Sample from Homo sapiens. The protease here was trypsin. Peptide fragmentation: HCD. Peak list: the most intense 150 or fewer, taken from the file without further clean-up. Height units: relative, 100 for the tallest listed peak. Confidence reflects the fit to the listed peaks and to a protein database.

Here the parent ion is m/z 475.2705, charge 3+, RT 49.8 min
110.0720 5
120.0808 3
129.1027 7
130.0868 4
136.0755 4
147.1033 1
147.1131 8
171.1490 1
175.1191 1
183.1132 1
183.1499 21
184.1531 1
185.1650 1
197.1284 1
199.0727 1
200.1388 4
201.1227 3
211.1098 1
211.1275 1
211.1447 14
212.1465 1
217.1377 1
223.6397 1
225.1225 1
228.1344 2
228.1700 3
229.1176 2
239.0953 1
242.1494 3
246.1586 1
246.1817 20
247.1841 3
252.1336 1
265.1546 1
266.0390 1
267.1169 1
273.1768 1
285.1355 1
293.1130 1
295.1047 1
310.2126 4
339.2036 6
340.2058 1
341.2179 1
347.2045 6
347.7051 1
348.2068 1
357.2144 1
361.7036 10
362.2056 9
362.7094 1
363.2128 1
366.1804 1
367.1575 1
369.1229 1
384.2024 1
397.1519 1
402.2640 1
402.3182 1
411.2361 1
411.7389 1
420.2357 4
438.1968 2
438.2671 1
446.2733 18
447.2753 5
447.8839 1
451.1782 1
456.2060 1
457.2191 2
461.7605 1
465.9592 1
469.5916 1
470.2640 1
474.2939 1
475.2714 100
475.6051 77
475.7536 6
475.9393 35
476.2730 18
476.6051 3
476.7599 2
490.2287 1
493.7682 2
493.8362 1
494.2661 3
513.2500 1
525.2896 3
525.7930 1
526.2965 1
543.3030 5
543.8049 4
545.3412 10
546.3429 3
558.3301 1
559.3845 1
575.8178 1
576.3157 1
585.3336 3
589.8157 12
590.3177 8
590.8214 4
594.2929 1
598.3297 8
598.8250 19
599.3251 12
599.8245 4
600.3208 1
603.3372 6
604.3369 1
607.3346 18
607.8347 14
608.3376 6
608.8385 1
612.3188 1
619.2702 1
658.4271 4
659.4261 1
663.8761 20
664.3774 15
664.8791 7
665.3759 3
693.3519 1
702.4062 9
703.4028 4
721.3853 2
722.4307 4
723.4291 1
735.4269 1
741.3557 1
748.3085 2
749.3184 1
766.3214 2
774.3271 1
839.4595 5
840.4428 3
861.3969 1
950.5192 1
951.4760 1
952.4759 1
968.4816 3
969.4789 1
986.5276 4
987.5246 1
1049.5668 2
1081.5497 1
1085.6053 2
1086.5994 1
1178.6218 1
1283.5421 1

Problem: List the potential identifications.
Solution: PLQVFHVEVEVK
Certainty: 99%

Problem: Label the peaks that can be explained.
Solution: imm H 110.0720, imm F 120.0808, y1-H2O 129.1027, y1-NH3 130.0868, y1 147.1131, a2 183.1499, a2 M+1 184.1531, QV-CO internal 200.1388, VE-CO internal 201.1227, VE-H2O internal 211.1098, b2 211.1447, b2 M+1 212.1465, QV internal 228.1344, y2-H2O 228.1700, VE internal 229.1176, LQ internal 242.1494, y2 246.1817, y2 M+1 247.1841, FH internal 285.1355, b3 339.2036, b3 M+1 340.2058, LQV internal 341.2179, y3-H2O 357.2144, b6++ 361.7036, b6++ M+1 362.2056, b6++ M+2 362.7094, b6++ M+3 363.2128, HVE internal 366.1804, VFH internal 384.2024, b7++ 411.2361, b7++ M+1 411.7389, y7++ 420.2357, b4 438.2671, p-NH3+++ 469.5916, p+++ 475.2714, p+++ M+1 475.6051, p+++ M+2 475.9393, p+++ M+3 476.2730, y8++ 493.7682, y8++ M+1 494.2661, FHVE internal 513.2500, b9++ 525.2896, b9++ M+1 525.7930, b9++ M+2 526.2965, y9++ 543.3030, y9++ M+1 543.8049, b5 585.3336, b10++ 589.8157, b10++ M+1 590.3177, b10++ M+2 590.8214, y10-H2O++ 598.3297, y10-NH3++ 598.8250, y10-NH3++ M+1 599.3251, y10-NH3++ M+2 599.8245, y10-NH3++ M+3 600.3208, y5 603.3372, y5 M+1 604.3369, y10++ 607.3346, y10++ M+1 607.8347, y10++ M+2 608.3376, y10++ M+3 608.8385, y11++ 663.8761, y11++ M+1 664.3774, y11++ M+2 664.8791, y11++ M+3 665.3759, y6 702.4062, y7 839.4595, b8 950.5192, y8 986.5276, y8 M+1 987.5246, b9 1049.5668, y9 1085.6053, y9 M+1 1086.5994, b10 1178.6218